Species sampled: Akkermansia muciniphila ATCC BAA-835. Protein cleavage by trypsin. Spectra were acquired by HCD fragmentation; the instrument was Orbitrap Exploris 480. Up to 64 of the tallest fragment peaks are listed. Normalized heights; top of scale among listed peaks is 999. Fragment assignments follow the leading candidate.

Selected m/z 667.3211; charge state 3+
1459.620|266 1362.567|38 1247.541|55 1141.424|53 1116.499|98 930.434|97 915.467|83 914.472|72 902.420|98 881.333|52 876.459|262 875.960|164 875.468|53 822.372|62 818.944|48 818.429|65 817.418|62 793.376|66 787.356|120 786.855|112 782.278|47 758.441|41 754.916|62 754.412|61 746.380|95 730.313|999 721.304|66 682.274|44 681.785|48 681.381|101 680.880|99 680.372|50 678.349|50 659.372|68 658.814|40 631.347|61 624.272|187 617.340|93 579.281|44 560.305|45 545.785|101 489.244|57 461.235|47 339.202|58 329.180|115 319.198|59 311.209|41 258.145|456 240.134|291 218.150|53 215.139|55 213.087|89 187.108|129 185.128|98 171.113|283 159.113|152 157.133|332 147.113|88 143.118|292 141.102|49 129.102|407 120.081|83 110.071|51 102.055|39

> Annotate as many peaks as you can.
- 147.11: y1
- 218.15: y2
- 319.20: y3
- 579.28: y5
- 678.35: y6
- 793.38: y7
- 930.43: y8
- 1116.50: y10
- 1247.54: y11
- 624.27: y11++
- 1362.57: y12
- 681.79: y12++
- 1459.62: y13
- 730.31: y13++
- 786.86: y14++
- 822.37: y15++
- 171.11: b2
- 258.15: b3
- 129.10: y1-H2O
- 721.30: y13-H2O++
- 240.13: b3-H2O
- 339.20: b4-H2O
- 143.12: a2
- 157.13: internal AI-CO
- 159.11: internal SV-CO
- 185.13: internal AI
- 187.11: internal SV
- 213.09: internal PD
- 329.18: internal ASVA
- 102.06: imm(E)
- 110.07: imm(H)
- 787.36: y14++ isotope

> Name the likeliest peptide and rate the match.
VASVAIPDMGEHDVMETAK [high, 99%]
Looks chimeric with: MRPLRPHIQMVFQDPAESLNQR [z=4] - y5 617.34, y6 746.38, y7 817.42, y8 914.47